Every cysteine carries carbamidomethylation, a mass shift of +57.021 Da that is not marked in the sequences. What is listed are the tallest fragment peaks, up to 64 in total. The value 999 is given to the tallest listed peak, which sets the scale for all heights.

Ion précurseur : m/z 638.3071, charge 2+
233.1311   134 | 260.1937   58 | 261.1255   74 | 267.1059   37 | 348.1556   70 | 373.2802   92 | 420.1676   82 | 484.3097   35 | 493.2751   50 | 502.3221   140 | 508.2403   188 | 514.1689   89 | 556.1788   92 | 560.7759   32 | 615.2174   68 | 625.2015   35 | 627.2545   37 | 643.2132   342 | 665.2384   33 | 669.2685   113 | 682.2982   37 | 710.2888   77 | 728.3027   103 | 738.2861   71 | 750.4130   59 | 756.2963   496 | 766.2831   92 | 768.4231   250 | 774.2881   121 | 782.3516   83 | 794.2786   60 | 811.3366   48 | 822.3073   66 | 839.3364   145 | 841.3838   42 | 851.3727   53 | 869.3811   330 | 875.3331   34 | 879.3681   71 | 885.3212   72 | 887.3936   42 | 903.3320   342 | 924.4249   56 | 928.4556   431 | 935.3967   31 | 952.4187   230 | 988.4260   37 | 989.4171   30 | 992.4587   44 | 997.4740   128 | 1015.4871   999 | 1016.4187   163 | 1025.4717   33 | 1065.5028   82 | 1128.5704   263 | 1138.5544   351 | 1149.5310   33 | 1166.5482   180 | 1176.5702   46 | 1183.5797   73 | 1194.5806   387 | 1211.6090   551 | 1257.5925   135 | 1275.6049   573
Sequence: M(+15.99)LSCEHELLK (prob. 99%)
Elemental formula: C53H90N14O18S2
Theoretical neutral mass: 1274.5999 Da
Mass error: -0.2 ppm
Explained intensity: 54%
Protein: Cysteine-rich secretory protein 1 (Crisp1, Q03401)
Organism: Mus musculus
Measured neutral mass: 1274.600 Da
Order not shown by the fragments: E5-H6, L9-K10
Marked peaks: y2+ = 260.1937, y3+ = 373.2802, y4+ = 502.3221, y6+ = 768.4231, y7+ = 928.4556, y8+ = 1015.4871, y8++ = 508.2403, y9+ = 1128.5704, b2+ = 261.1255, b3+ = 348.1556, b6+ = 774.2881, b7+ = 903.3320, b8+ = 1016.4187, y4-H2O+ = 484.3097, y6-H2O+ = 750.4130, y8-H2O+ = 997.4740, b6-CH4SO+ = 710.2888, b7-CH4SO+ = 839.3364, b7-H2O+ = 885.3212, b8-CH4SO+ = 952.4187, b9-CH4SO+ = 1065.5028, a2+ = 233.1311, a7+ = 875.3331, a8+ = 988.4260, p+ = 1275.6049, internal HELL = 493.2751, internal SCEH = 514.1689, internal CEHE = 556.1788

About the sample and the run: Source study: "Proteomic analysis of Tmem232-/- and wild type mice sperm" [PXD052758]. The sample comes from Mus musculus. Recorded for this sample: material: sperm from caudal epididymis; time: 8 weeks old; multiplexed genotypes: Tmem232 knockout and wild type. Protease used: trypsin. Data acquired on timsTOF Pro. Processing: isotope clusters collapsed and converted to charge 1; other peaks left as measured.